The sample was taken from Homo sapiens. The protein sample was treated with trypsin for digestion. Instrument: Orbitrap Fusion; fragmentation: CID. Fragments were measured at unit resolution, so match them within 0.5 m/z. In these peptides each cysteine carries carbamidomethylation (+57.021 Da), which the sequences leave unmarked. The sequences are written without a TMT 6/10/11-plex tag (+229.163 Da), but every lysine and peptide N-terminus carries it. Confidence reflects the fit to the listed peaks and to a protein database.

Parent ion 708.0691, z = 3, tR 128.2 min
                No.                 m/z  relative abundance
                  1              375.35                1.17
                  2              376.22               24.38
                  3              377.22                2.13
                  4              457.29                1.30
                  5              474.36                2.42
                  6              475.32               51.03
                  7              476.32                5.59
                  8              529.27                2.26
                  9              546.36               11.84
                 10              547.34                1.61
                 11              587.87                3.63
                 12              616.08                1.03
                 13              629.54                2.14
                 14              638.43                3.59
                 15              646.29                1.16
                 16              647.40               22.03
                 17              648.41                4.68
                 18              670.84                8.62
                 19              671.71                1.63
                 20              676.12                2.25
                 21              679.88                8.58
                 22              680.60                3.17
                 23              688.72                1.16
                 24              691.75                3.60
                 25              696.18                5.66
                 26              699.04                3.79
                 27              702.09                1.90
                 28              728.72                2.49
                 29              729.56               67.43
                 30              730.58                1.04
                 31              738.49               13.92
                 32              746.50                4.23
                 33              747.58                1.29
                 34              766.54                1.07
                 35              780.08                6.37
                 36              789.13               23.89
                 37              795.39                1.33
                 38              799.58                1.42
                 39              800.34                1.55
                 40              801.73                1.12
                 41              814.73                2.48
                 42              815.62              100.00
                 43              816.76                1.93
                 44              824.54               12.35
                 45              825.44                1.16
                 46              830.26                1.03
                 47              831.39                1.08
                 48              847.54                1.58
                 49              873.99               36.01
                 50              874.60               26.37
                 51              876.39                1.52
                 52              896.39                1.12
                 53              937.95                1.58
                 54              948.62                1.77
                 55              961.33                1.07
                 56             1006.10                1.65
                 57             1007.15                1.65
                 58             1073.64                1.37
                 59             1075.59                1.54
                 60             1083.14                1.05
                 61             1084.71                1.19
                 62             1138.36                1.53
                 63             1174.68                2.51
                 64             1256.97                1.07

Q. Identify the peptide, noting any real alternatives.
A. TVMPCGTVVTTVTAVK
Probability correct: 99%

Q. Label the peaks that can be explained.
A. y1 at 376.22; y1 M+1 at 377.22; y2 at 475.32; y2 M+1 at 476.32; y3 at 546.36; y3 M+1 at 547.34; b9++ at 587.87; b10++ at 638.43; y4 at 647.40; y4 M+1 at 648.41; b11-H2O++ at 679.88; b12-H2O++ at 729.56; b12++ at 738.49; y5 at 746.50; y5 M+1 at 747.58; b13-H2O++ at 780.08; b13++ at 789.13; b14-H2O++ at 815.62; b14++ at 824.54; b15++ at 873.99; b9 at 1174.68

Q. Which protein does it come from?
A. C2 domain-containing protein 2 (C2CD2, Q9Y426), residues 409 to 424.